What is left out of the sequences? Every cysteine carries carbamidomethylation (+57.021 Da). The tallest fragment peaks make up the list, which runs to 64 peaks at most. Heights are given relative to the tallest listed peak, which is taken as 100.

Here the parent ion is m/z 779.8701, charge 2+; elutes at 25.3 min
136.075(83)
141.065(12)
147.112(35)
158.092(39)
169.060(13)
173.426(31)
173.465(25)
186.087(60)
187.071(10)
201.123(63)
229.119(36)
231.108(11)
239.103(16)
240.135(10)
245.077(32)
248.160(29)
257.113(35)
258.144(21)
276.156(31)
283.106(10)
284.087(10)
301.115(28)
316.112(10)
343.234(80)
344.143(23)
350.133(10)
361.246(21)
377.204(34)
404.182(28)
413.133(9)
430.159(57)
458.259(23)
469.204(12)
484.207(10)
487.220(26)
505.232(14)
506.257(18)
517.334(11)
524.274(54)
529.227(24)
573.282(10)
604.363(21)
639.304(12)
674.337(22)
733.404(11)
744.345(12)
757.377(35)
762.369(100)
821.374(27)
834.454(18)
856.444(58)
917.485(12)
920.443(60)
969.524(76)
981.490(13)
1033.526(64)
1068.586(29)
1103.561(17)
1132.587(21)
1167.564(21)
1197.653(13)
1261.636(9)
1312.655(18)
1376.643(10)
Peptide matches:
1. DLYGEM(+15.99)TESGVITK | 99%
Modifications: oxidation on M6
Molecular formula: C66H107N15O26S
Calculated mass: 1557.7232 Da
Error: +1.5 ppm
Bond coverage: 10 of 13
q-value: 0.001
Residues whose order the peaks leave open: D1-L2, G4-E5, G10-V11
Identified fragments: 136.075 = imm(Y), 343.234 = y_3-H2O, 201.123 = a_2, 229.119 = b_2, 147.112 = y_1, 248.160 = y_2, 361.246 = y_3, 604.363 = y_6, 1167.564 = y_11, 834.454 = y_8, 1103.561 = y_11-CH4SO, 981.490 = y_9, 917.485 = y_9-CH4SO, 733.404 = y_7, 517.334 = y_5, 350.133 = internal-YGE

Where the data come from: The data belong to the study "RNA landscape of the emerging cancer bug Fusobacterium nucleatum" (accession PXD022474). Species: Fusobacterium nucleatum subsp. nucleatum ATCC 23726. Sample details: strain: ATCC 23726. Protease for the digest: trypsin. Fragmentation by HCD; spectra measured on Orbitrap Fusion.